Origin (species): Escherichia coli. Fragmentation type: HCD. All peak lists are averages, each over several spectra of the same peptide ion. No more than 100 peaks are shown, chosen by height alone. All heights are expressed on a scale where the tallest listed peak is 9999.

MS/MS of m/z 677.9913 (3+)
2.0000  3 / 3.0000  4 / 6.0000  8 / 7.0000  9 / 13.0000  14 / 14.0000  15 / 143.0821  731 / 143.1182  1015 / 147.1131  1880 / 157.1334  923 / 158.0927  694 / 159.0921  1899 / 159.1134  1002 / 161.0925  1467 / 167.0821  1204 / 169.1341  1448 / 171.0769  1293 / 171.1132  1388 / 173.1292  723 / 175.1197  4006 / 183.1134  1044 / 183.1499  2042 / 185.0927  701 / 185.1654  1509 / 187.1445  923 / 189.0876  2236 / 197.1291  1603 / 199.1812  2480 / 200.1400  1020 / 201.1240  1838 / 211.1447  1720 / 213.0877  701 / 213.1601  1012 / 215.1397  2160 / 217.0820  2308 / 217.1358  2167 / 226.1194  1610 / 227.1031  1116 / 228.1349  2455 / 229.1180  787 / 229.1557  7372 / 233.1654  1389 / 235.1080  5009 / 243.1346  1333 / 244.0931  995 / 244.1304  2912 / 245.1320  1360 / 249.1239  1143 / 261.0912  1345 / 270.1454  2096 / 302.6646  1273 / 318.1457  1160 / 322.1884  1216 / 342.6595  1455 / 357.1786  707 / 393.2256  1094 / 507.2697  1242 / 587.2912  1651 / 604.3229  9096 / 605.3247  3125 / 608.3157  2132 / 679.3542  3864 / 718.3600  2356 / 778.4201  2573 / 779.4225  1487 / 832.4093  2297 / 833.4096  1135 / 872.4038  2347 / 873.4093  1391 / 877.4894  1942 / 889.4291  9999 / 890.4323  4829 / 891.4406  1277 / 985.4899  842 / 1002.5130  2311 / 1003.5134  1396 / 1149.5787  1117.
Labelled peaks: 175.1197: y1 +R | 322.1884: y2 +F | 393.2256: y3 +A | 507.2697: y4 +N | 604.3229: y5 +P | 302.6646: y5^2 | 718.3600: y6 +N | 832.4093: y7 +N | 889.4291: y8 +G | 1002.5130: y9 +I | 1149.5787: y10 +F | 189.0876: b2 +TS | 158.0927: y1-NH3 | 587.2912: y5-NH3 | 872.4038: y8-NH3 | 985.4899: y9-NH3 | 171.0769: b2-H2O | 270.1454: b3-H2O | 357.1786: b4-H2O | 161.0925: a2 | 143.1182: internal-IG-CO | 171.1132: internal-IG | 249.1239: internal-TF | 261.0912: internal-ME | 605.3247: y5+i | 833.4096: y7+i | 873.4093: y8-NH3+i | 890.4323: y8+i | 891.4406: y8+2i | 1003.5134: y9+i
Suggested sequence: TSVSTFMEFIGNNPNAFR
Posterior probability: 99%
Monoisotopic mass: 2030.9520 Da | Matched intensity: 48% | Source protein: HTH-type transcriptional repressor FabR (fabR, P0ACU5) | Taxon: Escherichia coli | Residues the ladder does not order: T1-S2, V3-E8